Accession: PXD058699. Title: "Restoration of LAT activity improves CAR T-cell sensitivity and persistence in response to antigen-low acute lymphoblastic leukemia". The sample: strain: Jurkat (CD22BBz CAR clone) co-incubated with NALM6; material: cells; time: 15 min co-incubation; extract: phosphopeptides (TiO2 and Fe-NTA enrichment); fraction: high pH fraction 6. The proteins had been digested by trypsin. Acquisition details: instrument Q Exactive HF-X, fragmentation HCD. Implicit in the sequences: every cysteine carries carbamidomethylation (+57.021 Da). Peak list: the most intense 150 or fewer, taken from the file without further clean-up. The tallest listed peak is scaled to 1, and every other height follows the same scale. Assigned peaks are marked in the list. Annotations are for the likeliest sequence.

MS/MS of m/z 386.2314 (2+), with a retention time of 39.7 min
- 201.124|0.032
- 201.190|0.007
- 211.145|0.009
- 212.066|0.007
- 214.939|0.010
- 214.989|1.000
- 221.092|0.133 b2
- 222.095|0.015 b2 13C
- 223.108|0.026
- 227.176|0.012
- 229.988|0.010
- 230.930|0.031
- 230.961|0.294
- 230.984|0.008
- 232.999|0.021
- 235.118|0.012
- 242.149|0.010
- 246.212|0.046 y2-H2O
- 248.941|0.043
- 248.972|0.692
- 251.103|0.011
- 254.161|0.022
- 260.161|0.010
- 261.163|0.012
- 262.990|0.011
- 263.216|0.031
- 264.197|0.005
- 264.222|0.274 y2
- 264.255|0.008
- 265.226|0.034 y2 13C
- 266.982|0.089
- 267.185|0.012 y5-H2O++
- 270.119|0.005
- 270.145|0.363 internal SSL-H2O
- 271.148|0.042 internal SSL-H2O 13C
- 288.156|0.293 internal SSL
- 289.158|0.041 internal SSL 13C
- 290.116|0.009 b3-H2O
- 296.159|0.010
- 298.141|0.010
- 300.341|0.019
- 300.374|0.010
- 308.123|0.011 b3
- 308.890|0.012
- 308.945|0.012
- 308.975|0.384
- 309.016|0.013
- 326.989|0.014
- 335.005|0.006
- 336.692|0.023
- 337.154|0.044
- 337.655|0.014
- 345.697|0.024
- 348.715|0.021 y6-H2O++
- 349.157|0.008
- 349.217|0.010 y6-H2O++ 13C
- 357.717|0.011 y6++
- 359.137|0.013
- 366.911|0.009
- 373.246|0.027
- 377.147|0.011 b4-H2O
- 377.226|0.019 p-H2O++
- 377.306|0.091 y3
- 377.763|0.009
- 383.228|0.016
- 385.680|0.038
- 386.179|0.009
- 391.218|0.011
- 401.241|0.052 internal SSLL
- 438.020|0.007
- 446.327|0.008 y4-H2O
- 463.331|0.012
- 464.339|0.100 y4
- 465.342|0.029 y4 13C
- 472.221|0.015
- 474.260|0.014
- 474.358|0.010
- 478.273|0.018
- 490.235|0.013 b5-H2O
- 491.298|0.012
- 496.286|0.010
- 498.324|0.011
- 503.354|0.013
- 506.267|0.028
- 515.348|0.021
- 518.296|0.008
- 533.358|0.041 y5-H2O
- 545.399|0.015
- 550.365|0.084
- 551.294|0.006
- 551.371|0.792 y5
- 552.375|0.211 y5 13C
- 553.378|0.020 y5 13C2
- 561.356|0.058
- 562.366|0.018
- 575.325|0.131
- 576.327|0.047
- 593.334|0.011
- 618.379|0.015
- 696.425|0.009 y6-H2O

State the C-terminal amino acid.
Residue: lysine (K).

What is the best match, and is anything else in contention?
GYSSLLK[+4.0251] (99%)

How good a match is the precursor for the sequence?
m/z (calc) = 386.2311; error = +0.8 ppm.

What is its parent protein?
Probable ATP-dependent RNA helicase DDX5 (DDX5, P17844), residues 517 to 523.

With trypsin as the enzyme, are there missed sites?
No, none.

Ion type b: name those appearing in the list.
b2 and b3.